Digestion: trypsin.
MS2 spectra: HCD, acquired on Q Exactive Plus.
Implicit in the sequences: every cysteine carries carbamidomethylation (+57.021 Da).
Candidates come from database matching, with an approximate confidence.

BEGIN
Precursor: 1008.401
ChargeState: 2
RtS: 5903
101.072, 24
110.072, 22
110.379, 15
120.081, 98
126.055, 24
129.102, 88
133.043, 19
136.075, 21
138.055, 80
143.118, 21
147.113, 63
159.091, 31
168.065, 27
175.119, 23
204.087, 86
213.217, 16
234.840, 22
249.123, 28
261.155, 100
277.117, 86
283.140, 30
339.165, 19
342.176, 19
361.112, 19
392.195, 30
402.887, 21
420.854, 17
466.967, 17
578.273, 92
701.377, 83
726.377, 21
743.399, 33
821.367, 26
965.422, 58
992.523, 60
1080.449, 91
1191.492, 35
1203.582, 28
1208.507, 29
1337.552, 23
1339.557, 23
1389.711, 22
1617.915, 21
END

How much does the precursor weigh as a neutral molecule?
2014.787 Da. Working: subtract the proton mass 1.00728 from the m/z, then multiply by 2.

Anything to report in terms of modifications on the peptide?
Modifications to report: none.

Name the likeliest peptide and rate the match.
FEGNCAEQDGSGWWMNK (very strong, 99%)

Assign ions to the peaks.
101.072 Q immonium, 120.081 F immonium, 129.102 y1-H2O, 133.043 C(cam) immonium, 147.113 y1, 159.091 W immonium, 249.123 a2, 261.155 y2, 277.117 b2, 392.195 y3, 578.273 y4, 821.367 y6, 965.422 y8, 1080.449 y9, 1191.492 y10-NH3, 1208.507 y10, 1337.552 y11